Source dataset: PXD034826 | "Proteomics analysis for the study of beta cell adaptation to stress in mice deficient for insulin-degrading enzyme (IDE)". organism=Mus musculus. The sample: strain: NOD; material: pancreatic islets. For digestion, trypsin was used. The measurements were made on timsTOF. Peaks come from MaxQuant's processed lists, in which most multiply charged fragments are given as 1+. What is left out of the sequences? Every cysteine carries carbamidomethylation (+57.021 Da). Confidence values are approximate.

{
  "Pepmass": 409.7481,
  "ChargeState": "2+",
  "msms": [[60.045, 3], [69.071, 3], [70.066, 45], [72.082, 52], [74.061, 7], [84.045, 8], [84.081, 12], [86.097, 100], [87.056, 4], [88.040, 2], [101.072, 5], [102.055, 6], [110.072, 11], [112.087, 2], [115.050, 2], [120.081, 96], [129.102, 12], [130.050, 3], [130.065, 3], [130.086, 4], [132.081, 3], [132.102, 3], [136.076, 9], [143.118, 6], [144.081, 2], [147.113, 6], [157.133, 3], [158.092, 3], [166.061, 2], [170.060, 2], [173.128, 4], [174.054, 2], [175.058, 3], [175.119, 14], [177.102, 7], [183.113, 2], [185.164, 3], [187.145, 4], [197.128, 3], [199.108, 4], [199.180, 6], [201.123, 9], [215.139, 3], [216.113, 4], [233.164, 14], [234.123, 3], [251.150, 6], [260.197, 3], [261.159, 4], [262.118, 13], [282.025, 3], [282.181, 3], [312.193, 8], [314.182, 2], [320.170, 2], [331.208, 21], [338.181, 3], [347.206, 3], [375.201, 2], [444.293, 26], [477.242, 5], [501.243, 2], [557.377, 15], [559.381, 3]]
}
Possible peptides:
  GGFLLGVR, fairly confident, 95%
PTMs: none; Chemical formula: C38H63N11O9; Monoisotopic mass: 817.4810 Da; Bond coverage: 5 of 7; Protein: Coatomer subunit beta' (Copb2, O55029); Residues: 435-442; Species: Mus musculus; Observed mass: 817.482 Da; Termini: one end was not made by the enzyme; Order taken from the database: G6-V7
Assignments: {"72.08": "immonium V", "86.10": "immonium L/I", "87.06": "a2", "112.09": "immonium R-17", "115.05": "b2", "120.08": "immonium F", "158.09": "y1-17", "175.12": "y1", "233.16": "int. FL-28", "234.12": "a3", "261.16": "int. FL", "262.12": "b3", "314.18": "y3-17", "331.21": "y3", "347.21": "a4", "375.20": "b4", "444.29": "y4", "557.38": "y5"}